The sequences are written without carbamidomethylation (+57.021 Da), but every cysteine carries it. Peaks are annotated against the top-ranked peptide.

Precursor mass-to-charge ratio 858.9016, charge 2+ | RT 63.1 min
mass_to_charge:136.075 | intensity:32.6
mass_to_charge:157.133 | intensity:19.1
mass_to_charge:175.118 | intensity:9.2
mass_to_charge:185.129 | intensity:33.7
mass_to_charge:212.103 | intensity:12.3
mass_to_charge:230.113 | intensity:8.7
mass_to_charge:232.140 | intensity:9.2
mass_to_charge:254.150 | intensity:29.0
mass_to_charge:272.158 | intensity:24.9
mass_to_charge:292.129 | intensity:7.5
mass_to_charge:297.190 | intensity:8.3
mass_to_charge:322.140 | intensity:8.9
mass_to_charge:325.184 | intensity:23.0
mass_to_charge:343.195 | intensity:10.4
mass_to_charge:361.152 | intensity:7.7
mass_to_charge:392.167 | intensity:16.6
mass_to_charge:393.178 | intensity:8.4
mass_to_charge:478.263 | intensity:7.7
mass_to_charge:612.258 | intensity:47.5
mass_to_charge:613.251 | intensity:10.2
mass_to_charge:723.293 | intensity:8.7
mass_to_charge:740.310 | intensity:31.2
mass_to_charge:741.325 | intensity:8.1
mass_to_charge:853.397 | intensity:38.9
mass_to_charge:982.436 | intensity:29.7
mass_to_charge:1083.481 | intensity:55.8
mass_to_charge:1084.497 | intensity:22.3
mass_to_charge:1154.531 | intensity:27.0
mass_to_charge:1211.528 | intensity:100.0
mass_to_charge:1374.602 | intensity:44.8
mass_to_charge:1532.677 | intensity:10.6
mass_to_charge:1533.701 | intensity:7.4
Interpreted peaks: 175.118 y1 +R, 232.140 y2 +G, 392.167 y3 +C, 612.258 y5 +GY, 740.310 y6 +Q, 853.397 y7 +L, 982.436 y8 +E, 1083.481 y9 +T, 1154.531 y10 +A, 1211.528 y11 +G, 1374.602 y12 +Y, 1532.677 y14 +SA, 185.129 b2 +LA, 272.158 b3 +S, 343.195 b4 +A, 723.293 y6-17, 254.150 b3-18, 325.184 b4-18, 157.133 a2, 212.103 ASA-18 internal, 230.113 ASA internal, 292.129 AYG internal, 322.140 SAY internal, 136.075 immonium Y
Best hit: LASAYGATELQGYCGR
ID confidence: 0.99
Modified residues: only the fixed ones
Error: -3.0 ppm
Matched intensity: 89%
Bond coverage: 13 of 15
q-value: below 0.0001
From protein: Galectin-3-binding protein (Lgals3bp, O70513)
Protein's organism: Rattus norvegicus
Neutral mass: 1715.789 Da
Stretches of unproven order: L1-A2, G12-Y13

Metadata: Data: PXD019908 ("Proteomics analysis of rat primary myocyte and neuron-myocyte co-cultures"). The sample material stems from Rattus norvegicus. The digestion used trypsin. MS instrument: Q Exactive.